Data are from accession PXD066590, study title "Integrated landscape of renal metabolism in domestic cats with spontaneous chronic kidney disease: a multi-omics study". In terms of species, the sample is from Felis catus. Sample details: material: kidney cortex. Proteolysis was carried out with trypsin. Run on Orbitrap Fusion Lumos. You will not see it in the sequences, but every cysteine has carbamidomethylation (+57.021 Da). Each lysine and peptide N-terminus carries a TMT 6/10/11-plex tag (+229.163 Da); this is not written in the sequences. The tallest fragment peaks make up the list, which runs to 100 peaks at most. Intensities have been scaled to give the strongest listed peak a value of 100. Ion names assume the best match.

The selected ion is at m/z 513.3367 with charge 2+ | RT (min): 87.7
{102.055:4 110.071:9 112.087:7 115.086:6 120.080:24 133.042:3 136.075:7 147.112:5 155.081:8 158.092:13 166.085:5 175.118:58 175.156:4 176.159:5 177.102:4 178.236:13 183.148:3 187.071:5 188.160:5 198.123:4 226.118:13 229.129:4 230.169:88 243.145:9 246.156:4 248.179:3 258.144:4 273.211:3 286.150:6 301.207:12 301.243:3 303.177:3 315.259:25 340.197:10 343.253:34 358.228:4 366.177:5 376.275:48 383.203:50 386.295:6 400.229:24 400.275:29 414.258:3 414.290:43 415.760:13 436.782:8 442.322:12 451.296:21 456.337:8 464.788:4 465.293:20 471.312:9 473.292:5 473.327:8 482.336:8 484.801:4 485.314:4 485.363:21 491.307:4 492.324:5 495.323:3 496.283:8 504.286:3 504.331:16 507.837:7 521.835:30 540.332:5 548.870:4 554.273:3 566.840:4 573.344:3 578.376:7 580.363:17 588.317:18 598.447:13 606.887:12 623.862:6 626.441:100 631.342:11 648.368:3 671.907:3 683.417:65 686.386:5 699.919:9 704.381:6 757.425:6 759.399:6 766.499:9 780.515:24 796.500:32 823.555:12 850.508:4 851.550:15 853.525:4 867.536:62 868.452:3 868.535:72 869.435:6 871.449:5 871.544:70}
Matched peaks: y1 +R at 175.12 | y2 +A at 246.16 | y3 +G at 303.18 | y4 +P at 400.23 | y7 +GLL at 683.42 | b1 +L at 343.25 | b2 +G at 400.28 | b4 +LL at 626.44 | b6 +PG at 780.52 | b7 +A at 851.55 | y1-NH3 at 158.09 | y2-NH3 at 229.13 | y3-NH3 at 286.15 | y4-NH3 at 383.20 | y5-NH3 at 496.28 | a1 at 315.26 | a3 at 485.36 | a4 at 598.45 | a7 at 823.56 | parent-H2O++ at 504.33 | int. PGA at 226.12 | R-NH3 immonium at 112.09 | cleaved tag at 230.17
Ranked matches:
#1 LGLLPGAR 98%
Mods: only the fixed ones; Precursor mass error: -0.7 ppm; Matched intensity: 43%; Bond coverage: 6 of 7; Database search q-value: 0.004; Residues whose order the peaks leave open: none